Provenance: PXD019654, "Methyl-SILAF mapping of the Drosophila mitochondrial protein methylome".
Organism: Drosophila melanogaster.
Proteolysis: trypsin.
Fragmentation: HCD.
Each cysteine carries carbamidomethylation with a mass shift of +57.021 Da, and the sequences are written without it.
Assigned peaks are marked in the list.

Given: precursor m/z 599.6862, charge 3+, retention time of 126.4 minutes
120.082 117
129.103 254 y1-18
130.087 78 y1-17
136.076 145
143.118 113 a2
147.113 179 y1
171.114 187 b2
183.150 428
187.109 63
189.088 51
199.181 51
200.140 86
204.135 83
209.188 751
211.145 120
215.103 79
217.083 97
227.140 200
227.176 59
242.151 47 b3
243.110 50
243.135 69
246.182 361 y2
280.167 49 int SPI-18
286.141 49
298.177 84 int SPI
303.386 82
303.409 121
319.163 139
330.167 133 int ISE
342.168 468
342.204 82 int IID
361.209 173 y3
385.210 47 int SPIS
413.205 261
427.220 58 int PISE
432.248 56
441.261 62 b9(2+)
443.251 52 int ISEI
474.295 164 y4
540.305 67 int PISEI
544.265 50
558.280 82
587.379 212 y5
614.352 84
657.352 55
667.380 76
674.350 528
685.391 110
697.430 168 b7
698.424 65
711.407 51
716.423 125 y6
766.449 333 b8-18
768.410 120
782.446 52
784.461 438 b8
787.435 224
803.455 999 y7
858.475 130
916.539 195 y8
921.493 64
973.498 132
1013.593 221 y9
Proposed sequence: VAAKLDVSPISEIIDVK
Chance of being right: 0.99
Theoretical neutral mass: 1796.0295 Da; Bonds covered: 12 of 16; Protein match: LD07532p (wal, Q7KLW5); Measured neutral mass: 1796.037 Da